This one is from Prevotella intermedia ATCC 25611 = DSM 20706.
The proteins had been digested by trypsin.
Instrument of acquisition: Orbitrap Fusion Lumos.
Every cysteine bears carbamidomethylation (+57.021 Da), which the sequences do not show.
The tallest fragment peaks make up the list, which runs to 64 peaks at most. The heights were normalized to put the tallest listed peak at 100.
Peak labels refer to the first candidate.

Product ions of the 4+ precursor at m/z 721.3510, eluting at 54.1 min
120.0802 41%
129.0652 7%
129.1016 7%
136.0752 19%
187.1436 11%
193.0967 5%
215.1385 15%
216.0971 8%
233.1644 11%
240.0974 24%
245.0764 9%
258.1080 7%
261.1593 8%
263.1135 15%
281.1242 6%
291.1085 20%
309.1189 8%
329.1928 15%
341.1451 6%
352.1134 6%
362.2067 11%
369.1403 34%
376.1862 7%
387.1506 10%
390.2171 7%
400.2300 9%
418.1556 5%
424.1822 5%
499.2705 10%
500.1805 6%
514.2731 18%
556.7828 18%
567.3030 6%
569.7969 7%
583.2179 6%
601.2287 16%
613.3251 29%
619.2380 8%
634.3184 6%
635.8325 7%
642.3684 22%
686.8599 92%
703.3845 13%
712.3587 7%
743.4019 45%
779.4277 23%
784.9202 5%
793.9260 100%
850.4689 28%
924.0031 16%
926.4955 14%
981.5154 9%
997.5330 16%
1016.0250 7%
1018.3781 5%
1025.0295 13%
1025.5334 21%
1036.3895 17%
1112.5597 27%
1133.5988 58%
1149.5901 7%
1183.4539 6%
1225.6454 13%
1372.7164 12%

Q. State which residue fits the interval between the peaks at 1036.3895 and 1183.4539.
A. The separation is 147.0644, consistent with phenylalanine (F) at residue mass 147.0684.

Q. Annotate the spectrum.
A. 329.1928 y3, 400.2300 y4, 514.2731 y5, 642.3684 y6, 779.4277 y7, 390.2171 y7^2, 926.4955 y8, 997.5330 y9, 499.2705 y9^2, 1112.5597 y10, 556.7828 y10^2, 1225.6454 y11, 613.3251 y11^2, 1372.7164 y12, 686.8599 y12^2, 743.4019 y13^2, 793.9260 y14^2, 850.4689 y15^2, 924.0031 y16^2, 981.5154 y17^2, 1025.0295 y18^2, 258.1080 b2, 387.1506 b3, 619.2380 b5, 1036.3895 b9, 1183.4539 b10, 784.9202 y14-H2O^2, 1016.0250 y18-H2O^2, 240.0974 b2-H2O, 369.1403 b3-H2O, 500.1805 b4-H2O, 601.2287 b5-H2O, 1018.3781 b9-H2O, 187.1436 internal-IT-CO, 215.1385 internal-IT, 216.0971 internal-SQ, 233.1644 internal-FI-CO, 261.1593 internal-FI, 362.2067 internal-FIT, 376.1862 internal-DFI, 418.1556 internal-SQSD, 120.0802 imm F, 1025.5334 y18^2 iso1

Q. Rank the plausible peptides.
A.
1) EQEMTSQSDFITLFIDAFHKNAPGR - 99%

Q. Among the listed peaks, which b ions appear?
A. b2, b3, b5, b9 and b10.

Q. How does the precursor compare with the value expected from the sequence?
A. +1.5 ppm, based on a calculated m/z of 721.3499.

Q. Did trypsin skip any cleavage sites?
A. Yes; the enzyme missed 1, after K20.